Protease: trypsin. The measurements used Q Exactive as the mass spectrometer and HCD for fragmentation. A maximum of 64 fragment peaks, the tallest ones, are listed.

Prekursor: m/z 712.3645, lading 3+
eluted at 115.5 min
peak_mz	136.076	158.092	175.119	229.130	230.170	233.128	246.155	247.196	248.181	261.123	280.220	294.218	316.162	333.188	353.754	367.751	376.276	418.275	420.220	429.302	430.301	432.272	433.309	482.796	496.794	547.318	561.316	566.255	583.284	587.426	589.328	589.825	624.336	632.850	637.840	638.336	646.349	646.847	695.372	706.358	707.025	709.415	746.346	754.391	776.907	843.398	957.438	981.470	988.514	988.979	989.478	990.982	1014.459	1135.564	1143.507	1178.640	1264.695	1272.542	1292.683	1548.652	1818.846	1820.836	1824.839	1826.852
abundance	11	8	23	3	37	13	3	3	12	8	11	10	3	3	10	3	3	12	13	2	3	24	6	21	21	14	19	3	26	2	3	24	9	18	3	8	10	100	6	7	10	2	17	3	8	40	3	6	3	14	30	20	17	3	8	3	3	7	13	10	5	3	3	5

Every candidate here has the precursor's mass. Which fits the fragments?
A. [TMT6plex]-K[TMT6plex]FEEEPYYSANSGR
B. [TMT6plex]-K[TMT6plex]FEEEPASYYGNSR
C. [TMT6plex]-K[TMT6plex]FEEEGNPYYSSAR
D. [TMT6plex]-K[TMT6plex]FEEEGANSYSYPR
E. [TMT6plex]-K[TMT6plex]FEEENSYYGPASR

[TMT6plex]-K[TMT6plex]FEEEGNPYYSSAR, listed as C.

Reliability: confident
Peak annotations:
- 136.076: imm(Y)
- 158.092: y1-NH3
- 175.119: y1
- 229.130: y2-NH3
- 230.170: tag ion
- 233.128: int PY-CO
- 246.155: y2
- 261.123: int PY
- 294.218: b1 2+
- 316.162: y3-NH3
- 333.188: y3
- 367.751: b2 2+
- 420.220: y4
- 432.272: b3 2+
- 496.794: b4 2+
- 561.316: b5 2+
- 566.255: y5-NH3
- 583.284: y5
- 587.426: b1
- 589.825: b6 2+
- 637.840: b7-H2O 2+
- 638.336: b7-NH3 2+
- 646.847: b7 2+
- 695.372: b8 2+
- 706.358: p-H2O 3+
- 746.346: y6
- 776.907: b9 2+
- 843.398: y7
- 957.438: y8
- 1014.459: y9
- 1143.507: y10
- 1178.640: b6
- 1264.695: a7
- 1272.542: y11
- 1292.683: b7
- 1548.652: y13